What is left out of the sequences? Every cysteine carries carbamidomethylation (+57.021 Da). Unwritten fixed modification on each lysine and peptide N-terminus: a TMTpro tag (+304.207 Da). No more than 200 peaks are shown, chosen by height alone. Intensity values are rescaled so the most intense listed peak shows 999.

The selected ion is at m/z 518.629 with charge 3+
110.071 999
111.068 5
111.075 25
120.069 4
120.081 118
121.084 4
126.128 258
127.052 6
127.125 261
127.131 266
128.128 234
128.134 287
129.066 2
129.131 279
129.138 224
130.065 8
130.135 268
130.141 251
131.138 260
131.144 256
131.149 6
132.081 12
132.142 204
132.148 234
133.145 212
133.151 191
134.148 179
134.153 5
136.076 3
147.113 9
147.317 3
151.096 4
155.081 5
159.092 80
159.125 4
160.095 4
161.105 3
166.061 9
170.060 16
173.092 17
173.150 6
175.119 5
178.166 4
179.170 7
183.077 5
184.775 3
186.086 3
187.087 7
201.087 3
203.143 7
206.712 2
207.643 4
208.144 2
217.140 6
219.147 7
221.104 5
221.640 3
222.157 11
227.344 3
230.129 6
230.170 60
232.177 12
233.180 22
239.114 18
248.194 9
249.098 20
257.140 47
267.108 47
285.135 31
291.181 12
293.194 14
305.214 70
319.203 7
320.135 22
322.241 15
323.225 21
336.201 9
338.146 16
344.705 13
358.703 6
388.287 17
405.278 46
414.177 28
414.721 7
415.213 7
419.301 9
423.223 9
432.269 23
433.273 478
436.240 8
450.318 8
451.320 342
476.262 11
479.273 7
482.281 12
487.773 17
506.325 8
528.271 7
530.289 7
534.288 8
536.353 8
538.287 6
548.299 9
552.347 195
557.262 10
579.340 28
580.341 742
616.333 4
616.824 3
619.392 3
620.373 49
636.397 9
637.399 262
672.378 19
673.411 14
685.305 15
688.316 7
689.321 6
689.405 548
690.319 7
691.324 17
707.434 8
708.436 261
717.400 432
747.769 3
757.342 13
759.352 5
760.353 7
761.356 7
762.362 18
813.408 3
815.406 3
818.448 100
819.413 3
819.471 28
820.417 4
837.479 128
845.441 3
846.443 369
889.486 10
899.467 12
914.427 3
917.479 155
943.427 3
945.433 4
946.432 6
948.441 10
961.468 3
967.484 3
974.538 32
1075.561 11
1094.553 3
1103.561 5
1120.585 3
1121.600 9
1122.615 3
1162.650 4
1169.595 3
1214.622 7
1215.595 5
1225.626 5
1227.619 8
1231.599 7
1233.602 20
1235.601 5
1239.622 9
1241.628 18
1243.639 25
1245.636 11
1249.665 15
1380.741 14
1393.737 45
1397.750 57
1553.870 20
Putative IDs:
1. QFHEAWK | 99%
Modifications: only the fixed ones; Molecular formula: C61[13C]14H110N14[15N]4O17; Calculated mass: 1552.8647 Da; Explained intensity: 90%; Protein match: Microtubule-actin cross-linking factor 1 (Macf1, D3ZHV2); Residues: 4597-4603; Order taken from the database: none
Assignments:
mz,ion
110.071,imm(H)
111.075,imm(H) isotope
120.081,imm(F)
121.084,imm(F) isotope
126.128,reporter
127.125,reporter
127.131,reporter
128.128,reporter
128.134,reporter
129.131,reporter
129.138,reporter
130.135,reporter
130.141,reporter
131.138,reporter
131.144,reporter
131.149,reporter
132.142,reporter
132.148,reporter
133.145,reporter
133.151,reporter
134.148,reporter
134.153,reporter
159.092,imm(W)
160.095,imm(W) isotope
173.092,int. EA-CO
183.077,int. EA-H2O
201.087,int. EA
239.114,int. HE-CO
249.098,int. HE-H2O
257.140,int. FH-CO
267.108,int. HE
285.135,int. FH
305.214,whole tag
319.203,y2^2
320.135,int. HEA-H2O
338.146,int. HEA
405.278,a1
414.177,int. FHE
414.721,b4-H2O^2
415.213,b4-NH3^2
433.273,b1
451.320,y1
487.773,y5^2
552.347,a2
580.341,b2
619.392,y2-H2O
620.373,y2-NH3
637.399,y2
689.405,a3
708.436,y3
717.400,b3
818.448,a4
819.471,y4-H2O
837.479,y4
846.443,b4
889.486,a5
899.467,b5-H2O
917.479,b5
974.538,y5
1075.561,a6
1103.561,b6
1121.600,y6
1553.870,prec

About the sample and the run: The sample material stems from Rattus norvegicus. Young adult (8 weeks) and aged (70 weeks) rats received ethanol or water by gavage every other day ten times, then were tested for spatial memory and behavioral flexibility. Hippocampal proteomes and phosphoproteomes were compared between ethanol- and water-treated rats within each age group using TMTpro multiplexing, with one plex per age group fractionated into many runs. Protein digestion was performed with trypsin. The data come from Q Exactive HF.